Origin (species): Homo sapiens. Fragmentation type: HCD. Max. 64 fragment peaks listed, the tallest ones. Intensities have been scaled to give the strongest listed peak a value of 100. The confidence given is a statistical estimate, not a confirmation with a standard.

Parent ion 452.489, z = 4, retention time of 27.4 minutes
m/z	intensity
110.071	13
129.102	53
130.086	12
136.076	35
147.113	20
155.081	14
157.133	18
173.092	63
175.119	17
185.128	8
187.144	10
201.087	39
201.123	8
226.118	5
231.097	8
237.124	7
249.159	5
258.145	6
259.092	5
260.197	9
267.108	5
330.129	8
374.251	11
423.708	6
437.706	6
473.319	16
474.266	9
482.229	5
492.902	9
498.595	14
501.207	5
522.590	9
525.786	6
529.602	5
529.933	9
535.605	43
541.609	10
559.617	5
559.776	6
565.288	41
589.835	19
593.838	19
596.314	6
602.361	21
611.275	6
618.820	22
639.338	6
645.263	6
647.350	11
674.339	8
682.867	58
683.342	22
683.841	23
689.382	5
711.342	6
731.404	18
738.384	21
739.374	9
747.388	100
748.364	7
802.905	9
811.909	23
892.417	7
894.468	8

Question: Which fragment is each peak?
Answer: y1-H2O at 129.102 | y1-NH3 at 130.086 | imm(Y) at 136.076 | y1 at 147.113 | a2 at 157.133 | internal AE-CO at 173.092 | b2 at 185.128 | internal AE at 201.087 | internal EE-CO at 231.097 | internal EE at 259.092 | internal AEE at 330.129 | y3 at 374.251 | y4 at 473.319 | y12(3+) at 498.595 | y13(3+) at 541.609 | y14(3+) at 565.288 | y9(2+) at 589.835 | y5 at 602.361 | y10(2+) at 647.350 | y11(2+) at 682.867 | y6 at 731.404 | y12-H2O(2+) at 738.384 | y12(2+) at 747.388 | y13-H2O(2+) at 802.905 | y13(2+) at 811.909 | y7 at 894.468

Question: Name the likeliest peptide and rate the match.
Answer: IAEEADRKYEEVARK
Confidence in the match: 99%

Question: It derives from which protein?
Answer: Tropomyosin alpha-3 chain (TPM3, P06753), residues 155 to 169 (not unique: other genes encoding it, 1).

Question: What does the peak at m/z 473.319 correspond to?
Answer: mz=473.319; ion=y4; description=the last 4 residues (VARK), charge 1+